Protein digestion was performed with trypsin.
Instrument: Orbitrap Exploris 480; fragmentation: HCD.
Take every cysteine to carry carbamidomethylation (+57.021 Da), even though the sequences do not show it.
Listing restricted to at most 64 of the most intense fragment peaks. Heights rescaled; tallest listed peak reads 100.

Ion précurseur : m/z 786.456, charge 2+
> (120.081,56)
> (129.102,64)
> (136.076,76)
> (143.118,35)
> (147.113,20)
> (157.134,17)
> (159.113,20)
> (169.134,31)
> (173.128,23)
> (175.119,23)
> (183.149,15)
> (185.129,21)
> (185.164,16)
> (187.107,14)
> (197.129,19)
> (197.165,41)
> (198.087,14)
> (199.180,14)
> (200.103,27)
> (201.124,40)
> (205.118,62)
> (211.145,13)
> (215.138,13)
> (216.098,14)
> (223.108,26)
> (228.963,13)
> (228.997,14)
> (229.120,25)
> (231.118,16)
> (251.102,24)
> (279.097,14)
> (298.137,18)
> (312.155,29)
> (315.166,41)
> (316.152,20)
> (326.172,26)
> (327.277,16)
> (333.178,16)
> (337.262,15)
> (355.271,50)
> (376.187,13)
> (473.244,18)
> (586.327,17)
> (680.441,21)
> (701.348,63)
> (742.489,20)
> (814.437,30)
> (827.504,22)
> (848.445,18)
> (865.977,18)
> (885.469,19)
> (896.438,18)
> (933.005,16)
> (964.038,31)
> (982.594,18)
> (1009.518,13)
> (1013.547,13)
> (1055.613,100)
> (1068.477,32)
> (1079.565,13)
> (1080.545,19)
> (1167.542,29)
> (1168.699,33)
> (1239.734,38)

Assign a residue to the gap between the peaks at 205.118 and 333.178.
Measured gap 128.060 versus residue mass 128.059: a match to glutamine (Q).

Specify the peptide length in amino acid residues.
The peptide is 14 residues long.

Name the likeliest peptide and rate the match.
* KILPLDFLDLAQSV | firm, 99%

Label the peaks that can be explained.
- imm. F, 120.081
- y2-H2O+, 187.107
- y2+, 205.118
- y3-H2O+, 315.166
- y3-NH3+, 316.152
- int PLD, 326.172
- a3+, 327.277
- y3+, 333.178
- b3-H2O+, 337.262
- b3+, 355.271
- int LDF, 376.187
- int PLDFL, 586.327
- b6+, 680.441
- int PLDFLD, 701.348
- b7+, 827.504
- b9+, 1055.613
- b10+, 1168.699
- b11+, 1239.734
Further peaks fit a co-eluting peptide: FHPNVTQDEVIALSMIMTWK [z=3] - y1+ 147.113, y7+ 896.438, y8+ 1009.518, b9+ 1068.477, b10+ 1167.542